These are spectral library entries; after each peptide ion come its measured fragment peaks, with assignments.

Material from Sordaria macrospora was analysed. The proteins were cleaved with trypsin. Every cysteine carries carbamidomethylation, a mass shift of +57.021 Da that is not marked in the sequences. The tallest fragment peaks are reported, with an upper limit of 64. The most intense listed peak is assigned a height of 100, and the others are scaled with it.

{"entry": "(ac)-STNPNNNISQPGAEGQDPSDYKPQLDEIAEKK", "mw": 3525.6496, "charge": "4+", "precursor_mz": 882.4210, "msms": [[275.208, 7, "y2"], [281.125, 4], [300.119, 5, "internal-DPS"], [309.120, 11], [326.146, 5, "internal-NPN"], [327.129, 7, "b3-H2O"], [345.140, 3, "b3"], [355.161, 11, "internal-PGAE"], [423.162, 5], [440.189, 13, "internal-NPNN"], [475.287, 5, "y4"], [525.277, 3], [536.249, 4], [540.242, 6, "internal-PGAEGQ"], [553.274, 16, "internal-PNNNI"], [591.277, 6, "internal-PSDYK"], [637.260, 4], [640.309, 4], [655.269, 38], [717.413, 7, "y6"], [734.310, 3], [748.305, 3], [749.292, 3], [750.342, 4], [751.341, 9], [767.293, 9, "b7-NH3"], [768.371, 12], [784.322, 10, "b7"], [832.434, 4, "y7"], [842.746, 3], [869.433, 3], [880.385, 7, "b8-NH3"], [897.407, 14, "b8"], [931.381, 3], [954.379, 13], [1061.839, 9], [1095.519, 5, "y19²⁺"], [1096.041, 6], [1117.441, 5], [1170.638, 56, "y10"], [1199.064, 3, "y22-H2O²⁺"], [1199.588, 6, "y22-NH3²⁺"], [1208.097, 24, "y22²⁺"], [1208.586, 48], [1245.535, 6], [1246.556, 3], [1298.733, 3, "y11"], [1315.644, 6, "y24²⁺"], [1422.615, 4], [1461.790, 28, "y12"], [1486.693, 3], [1742.886, 4, "y15-H2O"], [1760.900, 100, "y15"], [1875.931, 13, "y16"], [1985.942, 4], [2061.021, 38, "y18"], [2172.023, 5, "y19-H2O"], [2261.071, 8, "y20"], [2269.047, 6], [2318.104, 13, "y21"], [2397.145, 6, "y22-H2O"], [2415.167, 77, "y22"], [2526.174, 6, "y23-NH3"], [3164.479, 6, "y29-H2O"]]}
P(correct): 99%

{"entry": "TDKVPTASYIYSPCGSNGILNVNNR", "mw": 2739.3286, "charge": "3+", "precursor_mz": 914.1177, "msms": [[223.108, 1, "internal-SY-CO"], [230.096, 3, "internal-PC-CO"], [249.160, 3, "internal-YI-CO"], [251.102, 2, "internal-SY"], [252.135, 2, "internal-PTA-H2O"], [258.090, 4, "internal-PC"], [270.144, 1, "internal-PTA"], [277.155, 1, "internal-YI"], [289.160, 2, "y2"], [301.836, 1], [315.111, 2, "internal-PCG"], [345.174, 6, "b3"], [357.178, 1, "internal-PTAS"], [364.187, 2, "internal-SYI"], [386.178, 1, "y3-NH3"], [402.144, 2, "internal-SPCG"], [403.203, 12, "y3"], [426.233, 4, "b4-H2O"], [444.245, 20, "b4"], [484.218, 1], [502.282, 7], [503.273, 1], [516.186, 2, "internal-PCGSN"], [520.236, 3, "internal-PTASY"], [573.203, 1, "internal-PCGSNG"], [615.312, 2], [616.317, 26, "y5"], [633.327, 7, "internal-PTASYI"], [659.315, 2, "y12²⁺"], [660.249, 1], [694.336, 1], [698.839, 1, "y13-H2O²⁺"], [708.346, 6], [713.378, 3, "b7"], [729.400, 44, "y6"], [782.395, 4, "b8-H2O"], [796.386, 3], [800.408, 4, "b8"], [842.484, 6, "y7"], [865.399, 4], [883.413, 1], [899.505, 22, "y8"], [945.453, 2, "b9-H2O"], [963.477, 19, "b9"], [1013.546, 10, "y9"], [1014.564, 6], [1024.481, 1], [1076.560, 14, "b10"], [1083.553, 1, "y10-NH3"], [1100.581, 11, "y10"], [1140.557, 5, "y11-NH3"], [1157.600, 24, "y11"], [1239.606, 5, "b11"], [1308.643, 2, "b12-H2O"], [1317.628, 6, "y12"], [1326.657, 12, "b12"], [1397.658, 22, "y13-NH3"], [1399.611, 1], [1414.680, 100, "y13"], [1416.664, 4], [1484.673, 2, "y14-NH3"], [1501.715, 28, "y14"], [1647.734, 3, "y15-NH3"], [1664.794, 6, "y15"]]}
P(correct): 99%